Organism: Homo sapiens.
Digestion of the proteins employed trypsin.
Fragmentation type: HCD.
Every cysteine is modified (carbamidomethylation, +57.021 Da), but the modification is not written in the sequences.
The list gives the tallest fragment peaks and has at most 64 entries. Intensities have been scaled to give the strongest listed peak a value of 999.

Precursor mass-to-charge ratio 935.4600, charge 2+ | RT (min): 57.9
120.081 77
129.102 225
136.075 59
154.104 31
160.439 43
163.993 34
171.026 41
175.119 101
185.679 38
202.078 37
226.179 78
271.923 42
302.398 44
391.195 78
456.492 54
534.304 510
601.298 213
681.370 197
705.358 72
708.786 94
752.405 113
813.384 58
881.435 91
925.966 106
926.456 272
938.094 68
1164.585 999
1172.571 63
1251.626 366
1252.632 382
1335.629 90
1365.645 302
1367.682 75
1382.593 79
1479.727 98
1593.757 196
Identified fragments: 175.12 is y1 +R; 534.30 is y4 +PVY; 681.37 is y5 +F; 752.41 is y6 +A; 881.44 is y7 +E; 1164.59 is y9 +PW; 1251.63 is y10 +S; 1365.65 is y11 +N; 1593.76 is y13 +DL; 391.20 is b3 +KFD; 705.36 is b6 +LNS; 1335.63 is b11; 601.30 is b5-NH3; 925.97 is p-H2O++; 926.46 is p-NH3++; 120.08 is Imm-F; 136.08 is Imm-Y; 1252.63 is y10 isotope
Peptide candidates:
1. KFDLNSPWEAFPVYR picked at isotope +1 | 0.85
Modifications: none
Elemental formula: C90H125N21O23
Theoretical neutral mass: 1867.9257 Da
Intensity explained: 78%
Source protein: NADH dehydrogenase [ubiquinone] iron-sulfur protein 3, mitochondrial (NDUFS3, O75489)
Position in protein: 232-246
Organism: Homo sapiens
Precursor neutral mass: 1868.905 Da (M+1 peak)